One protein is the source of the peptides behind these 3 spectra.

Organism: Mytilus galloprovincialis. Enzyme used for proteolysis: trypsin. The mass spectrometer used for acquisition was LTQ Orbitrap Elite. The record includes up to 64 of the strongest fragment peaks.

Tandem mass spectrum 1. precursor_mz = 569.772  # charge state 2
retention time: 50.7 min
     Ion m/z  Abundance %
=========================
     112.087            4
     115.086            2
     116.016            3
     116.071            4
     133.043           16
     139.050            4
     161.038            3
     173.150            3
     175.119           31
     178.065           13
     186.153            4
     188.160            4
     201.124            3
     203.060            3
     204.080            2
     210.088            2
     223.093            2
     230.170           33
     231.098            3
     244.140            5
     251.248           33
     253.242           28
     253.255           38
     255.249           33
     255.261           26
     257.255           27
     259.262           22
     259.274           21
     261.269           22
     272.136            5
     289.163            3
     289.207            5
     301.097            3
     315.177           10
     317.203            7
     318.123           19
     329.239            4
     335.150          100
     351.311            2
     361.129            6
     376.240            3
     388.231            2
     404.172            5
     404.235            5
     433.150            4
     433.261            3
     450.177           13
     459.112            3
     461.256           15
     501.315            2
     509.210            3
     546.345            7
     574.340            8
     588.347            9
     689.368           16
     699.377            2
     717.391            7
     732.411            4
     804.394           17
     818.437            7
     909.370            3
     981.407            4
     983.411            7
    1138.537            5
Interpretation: [+229.1629]-SSGLDN[+0.9840]C[+57.0215]R 99%
Ions assigned: 112.087 (imm. R-17), 133.043 (imm. C(cam)), 175.119 (y1), 230.170 (cleaved tag), 289.207 (a1), 317.203 (b1), 318.123 (y2-17), 335.150 (y2), 376.240 (a2), 404.235 (b2), 433.150 (y3-17), 433.261 (a3), 450.177 (y3), 461.256 (b3), 546.345 (a4), 574.340 (b4), 689.368 (b5), 804.394 (b6), 1138.537 (prec)

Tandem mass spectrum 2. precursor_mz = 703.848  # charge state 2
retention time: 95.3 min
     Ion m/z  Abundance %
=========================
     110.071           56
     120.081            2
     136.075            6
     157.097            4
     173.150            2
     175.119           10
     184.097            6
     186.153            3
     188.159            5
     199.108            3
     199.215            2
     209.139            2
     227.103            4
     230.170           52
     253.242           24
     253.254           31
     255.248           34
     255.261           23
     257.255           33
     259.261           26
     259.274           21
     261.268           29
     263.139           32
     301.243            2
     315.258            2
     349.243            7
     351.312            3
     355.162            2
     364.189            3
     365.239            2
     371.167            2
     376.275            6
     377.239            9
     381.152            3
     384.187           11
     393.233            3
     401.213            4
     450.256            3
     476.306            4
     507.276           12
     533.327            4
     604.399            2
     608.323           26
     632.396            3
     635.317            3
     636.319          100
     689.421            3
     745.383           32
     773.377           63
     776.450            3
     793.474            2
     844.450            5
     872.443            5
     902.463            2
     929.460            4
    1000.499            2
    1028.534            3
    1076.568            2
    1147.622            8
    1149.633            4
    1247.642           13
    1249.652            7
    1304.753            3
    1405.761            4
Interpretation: [+229.1629]-YGGEHVQGSPF 99%
Ions assigned: 110.071 (imm. H), 120.081 (imm. F), 136.075 (imm. Y), 230.170 (cleaved tag), 263.139 (y2), 365.239 (a1), 381.152 (GGEH internal), 393.233 (b1), 450.256 (b2), 507.276 (b3), 608.323 (a4), 636.319 (b4), 745.383 (a5), 773.377 (b5), 844.450 (a6), 872.443 (b6), 1000.499 (b7)

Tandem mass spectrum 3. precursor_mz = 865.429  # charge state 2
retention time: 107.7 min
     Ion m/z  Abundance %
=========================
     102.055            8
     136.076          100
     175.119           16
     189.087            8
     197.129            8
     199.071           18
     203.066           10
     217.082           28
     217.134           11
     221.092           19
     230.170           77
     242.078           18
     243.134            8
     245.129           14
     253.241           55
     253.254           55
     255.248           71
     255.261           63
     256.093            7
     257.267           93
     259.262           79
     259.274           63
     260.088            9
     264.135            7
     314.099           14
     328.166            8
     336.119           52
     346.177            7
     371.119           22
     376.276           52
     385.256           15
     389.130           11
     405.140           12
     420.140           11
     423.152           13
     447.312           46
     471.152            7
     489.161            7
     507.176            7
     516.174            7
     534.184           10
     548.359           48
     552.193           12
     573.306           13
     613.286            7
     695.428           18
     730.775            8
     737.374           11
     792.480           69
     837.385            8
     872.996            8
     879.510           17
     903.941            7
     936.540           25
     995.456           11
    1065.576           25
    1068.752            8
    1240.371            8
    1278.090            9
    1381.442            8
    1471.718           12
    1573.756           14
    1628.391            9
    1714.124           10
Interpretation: YGDSEIEGSPFTAK[+229.1629] 99%
Ions assigned: 102.055 (imm. E), 136.076 (imm. Y), 221.092 (b2), 230.170 (cleaved tag), 242.078 (GDS-18 internal), 260.088 (GDS internal), 328.166 (PFT-18 internal), 336.119 (b3), 346.177 (PFT internal), 376.276 (y1), 389.130 (GDSE internal), 405.140 (b4-18), 423.152 (b4), 447.312 (y2), 534.184 (b5-18), 548.359 (y3), 552.193 (b5), 695.428 (y4), 792.480 (y5), 879.510 (y6), 936.540 (y7), 1065.576 (y8)

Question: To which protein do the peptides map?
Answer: Filamin (MGAL_10B000650, A0A8B6DL76).